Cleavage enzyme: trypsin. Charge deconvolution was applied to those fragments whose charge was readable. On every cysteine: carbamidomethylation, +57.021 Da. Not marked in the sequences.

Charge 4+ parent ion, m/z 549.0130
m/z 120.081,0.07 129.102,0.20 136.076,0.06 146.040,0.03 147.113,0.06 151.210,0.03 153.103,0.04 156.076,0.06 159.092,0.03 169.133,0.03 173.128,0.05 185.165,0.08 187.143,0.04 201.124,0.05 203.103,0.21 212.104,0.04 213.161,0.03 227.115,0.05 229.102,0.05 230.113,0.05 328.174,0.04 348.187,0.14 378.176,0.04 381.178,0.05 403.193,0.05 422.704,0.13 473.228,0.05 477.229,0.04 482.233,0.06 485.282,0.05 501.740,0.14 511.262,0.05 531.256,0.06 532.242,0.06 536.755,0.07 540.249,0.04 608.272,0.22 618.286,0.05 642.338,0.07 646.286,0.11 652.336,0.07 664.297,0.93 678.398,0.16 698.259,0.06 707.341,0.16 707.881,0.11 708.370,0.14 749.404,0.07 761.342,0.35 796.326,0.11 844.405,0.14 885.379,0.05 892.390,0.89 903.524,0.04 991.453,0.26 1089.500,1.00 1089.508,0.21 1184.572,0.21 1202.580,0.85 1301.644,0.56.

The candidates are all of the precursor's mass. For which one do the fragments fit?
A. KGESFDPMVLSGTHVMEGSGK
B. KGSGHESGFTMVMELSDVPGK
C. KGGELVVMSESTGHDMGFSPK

Select A (KGESFDPMVLSGTHVMEGSGK).

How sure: 99%
Peak identities:
120.081,immonium F
129.102,y1-H2O
147.113,y1
173.128,int. LS-CO
185.165,int. VL-CO
201.124,int. LS
213.161,int. VL
229.102,int. PM
230.113,y5-H2O^2
348.187,y4
381.178,b7^2
422.704,y8^2
473.228,y9^2
477.229,y5
501.740,y10^2
531.256,b5-H2O
532.242,b5-NH3
608.272,y6
646.286,b6-H2O
664.297,b6
707.341,y7
761.342,b7
844.405,y8
892.390,b8
991.453,b9
1089.500,y11
1184.572,y12-H2O
1202.580,y12
1301.644,y13